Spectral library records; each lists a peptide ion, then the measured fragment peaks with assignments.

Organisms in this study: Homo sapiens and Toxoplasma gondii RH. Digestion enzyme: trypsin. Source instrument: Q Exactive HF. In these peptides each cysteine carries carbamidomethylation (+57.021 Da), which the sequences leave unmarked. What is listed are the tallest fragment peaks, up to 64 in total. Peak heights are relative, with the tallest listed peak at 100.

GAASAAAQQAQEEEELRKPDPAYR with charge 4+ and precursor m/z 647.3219
[175.119]=6 = y1 | [476.719]=7 | [506.273]=77 = y4 | [532.272]=7 | [572.354]=30
[584.289]=5 | [608.299]=6 | [612.762]=5 | [630.310]=9 | [638.298]=14
[650.327]=22 | [661.316]=23 | [679.308]=5 | [684.991]=12 | [687.362]=10 = y11 2+
[690.332]=28 | [694.316]=13 | [709.331]=15 | [718.346]=15 = y6 | [721.363]=18
[735.418]=47 | [743.390]=10 | [751.877]=17 = y12 2+ | [760.361]=19 | [774.391]=16
[776.386]=10 | [782.367]=15 | [792.365]=5 | [804.383]=10 | [807.387]=17 = y13-H2O 2+
[815.387]=63 | [816.411]=29 = y13 2+ | [832.393]=7 | [846.433]=11 = y7 | [849.421]=33
[854.403]=5 | [856.422]=13 | [864.458]=53 | [871.918]=23 = y14-NH3 2+ | [880.436]=62 = y14 2+
[888.441]=28 | [912.874]=12 | [915.952]=100 = y15 2+ | [936.439]=8 | [948.469]=7
[950.466]=12 | [971.467]=33 = y16-NH3 2+ | [979.978]=79 = y16 2+ | [985.474]=8 | [992.503]=6
[1018.478]=18 | [1035.488]=27 = y17-NH3 2+ | [1044.005]=40 = y17 2+ | [1049.528]=25 | [1056.491]=14
[1073.508]=33 | [1079.519]=19 = y18 2+ | [1092.529]=26 | [1126.523]=19 | [1144.548]=10
[1254.596]=21 | [1266.568]=18 | [1325.621]=36 | [1453.687]=27
Probability: 99%

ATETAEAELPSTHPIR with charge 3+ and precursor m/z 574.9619
[145.097]=1 = a2 | [155.082]=1 = b2-H2O | [173.092]=2 = b2 | [201.087]=2 = AE internal | [213.087]=1
[284.125]=2 = b3-H2O | [302.136]=1 = b3 | [330.131]=2 = EAE internal | [385.256]=6 = y3 | [401.166]=1 = AEAE internal
[404.228]=9 = y7 2+ | [413.168]=1 | [460.770]=2 = y8 2+ | [522.316]=4 = y4 | [585.256]=1 = b6-H2O
[616.325]=1 = y11-H2O 2+ | [623.362]=4 = y5 | [710.395]=9 = y6 | [790.421]=5 = y7-NH3 | [807.448]=100 = y7
[920.532]=16 = y8 | [1049.573]=17 = y9 | [1120.606]=13 = y10 | [1249.635]=6
Probability: 99%